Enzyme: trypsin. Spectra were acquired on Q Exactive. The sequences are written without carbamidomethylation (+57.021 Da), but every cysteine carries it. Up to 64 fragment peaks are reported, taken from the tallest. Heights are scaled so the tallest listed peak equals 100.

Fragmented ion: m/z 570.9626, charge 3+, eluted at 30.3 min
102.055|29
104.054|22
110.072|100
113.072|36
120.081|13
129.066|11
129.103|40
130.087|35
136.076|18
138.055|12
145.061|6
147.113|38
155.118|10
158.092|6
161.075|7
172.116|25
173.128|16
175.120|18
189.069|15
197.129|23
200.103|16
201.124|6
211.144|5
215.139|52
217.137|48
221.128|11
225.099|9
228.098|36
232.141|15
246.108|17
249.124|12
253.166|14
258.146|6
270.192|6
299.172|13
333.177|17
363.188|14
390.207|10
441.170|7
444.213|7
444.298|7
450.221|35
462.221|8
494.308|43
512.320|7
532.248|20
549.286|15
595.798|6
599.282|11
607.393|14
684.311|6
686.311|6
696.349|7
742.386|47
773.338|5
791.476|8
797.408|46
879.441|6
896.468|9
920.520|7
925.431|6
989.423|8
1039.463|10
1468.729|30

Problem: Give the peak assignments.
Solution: y1 (147.11), y3 (333.18), y4 (462.22), y5 (599.28), y6 (686.31), y7 (773.34), y9 (989.42), y13 (1468.73), b4 (512.32), y1-18 (129.10), y1-17 (130.09), y2-18 (258.15), y4-18 (444.21), b4-18 (494.31), b5-18 (607.39), b7-18 (791.48), b8-18 (920.52), a1 (102.06), a2 (215.14), int(ESSH) (441.17), Imm-H (110.07)

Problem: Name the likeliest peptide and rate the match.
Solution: {"EIIRLPSESSHEGEK": "very high"}
Apparently also in the isolation window: SGTVTFVSSEK, 2+, precursor 571.29. Ions: b2 (145.06), b3 (246.11), y3 (363.19), y4 (450.22), y5 (549.29), y7 (797.41), y8 (896.47)